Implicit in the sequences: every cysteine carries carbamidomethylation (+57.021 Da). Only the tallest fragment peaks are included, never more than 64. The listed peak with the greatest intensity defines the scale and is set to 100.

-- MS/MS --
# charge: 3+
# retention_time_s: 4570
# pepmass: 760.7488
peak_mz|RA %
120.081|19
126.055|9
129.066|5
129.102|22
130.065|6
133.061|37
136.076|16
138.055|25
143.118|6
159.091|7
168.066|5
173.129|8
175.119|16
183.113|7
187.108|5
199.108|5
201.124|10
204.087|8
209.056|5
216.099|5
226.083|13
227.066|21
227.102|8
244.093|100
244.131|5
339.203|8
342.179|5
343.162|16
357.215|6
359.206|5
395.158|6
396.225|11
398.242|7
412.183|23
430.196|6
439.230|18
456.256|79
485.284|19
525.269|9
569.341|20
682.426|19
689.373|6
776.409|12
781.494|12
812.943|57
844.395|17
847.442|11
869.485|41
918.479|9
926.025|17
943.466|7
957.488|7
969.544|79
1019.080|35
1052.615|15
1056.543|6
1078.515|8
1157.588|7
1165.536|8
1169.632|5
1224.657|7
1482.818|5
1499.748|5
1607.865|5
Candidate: DQVSIIPFRGDAAEVLLPPSR
Match confidence: confident, 99%
Theoretical neutral mass: 2279.2274 Da
Precursor error: -1.2 ppm
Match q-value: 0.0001
Residues the ladder does not order: D1-Q2, P7-R9, G10-D11, A12-E14, P19-S20
Fragment matches:
| m/z | ion |
|---|---|
| 120.081 | imm F |
| 173.129 | internal SI-28 |
| 175.119 | y1 |
| 183.113 | internal SI-18 |
| 187.108 | internal VS |
| 201.124 | internal SI |
| 216.099 | a2 |
| 226.083 | b2-18 |
| 227.066 | b2-17 |
| 244.093 | b2 |
| 342.179 | y3-17 |
| 343.162 | b3 |
| 359.206 | y3 |
| 412.183 | b4-18 |
| 430.196 | b4 |
| 439.230 | y4-17 |
| 456.256 | y4 |
| 525.269 | b5-18 |
| 569.341 | y5 |
| 682.426 | y6 |
| 781.494 | y7 |
| 812.943 | y15^2 |
| 847.442 | b16-18^2 |
| 869.485 | y16^2 |
| 926.025 | y17^2 |
| 969.544 | y18^2 |
| 1019.080 | y19^2 |
| 1052.615 | y10 |
| 1224.657 | y12 |
| 1499.748 | b14 |
| 1607.865 | y15-17 |

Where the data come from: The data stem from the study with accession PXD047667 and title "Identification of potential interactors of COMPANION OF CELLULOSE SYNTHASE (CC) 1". Material from Arabidopsis thaliana was analysed. The sample: material: seedlings; time: 10 days growth; medium: liquid half-strength Murashige and Skoog with 1% sucrose; extract: microsomal fraction, anti-GFP immunoprecipitation. For digestion, trypsin was used. Note that the data were acquired on Q Exactive HF with HCD fragmentation.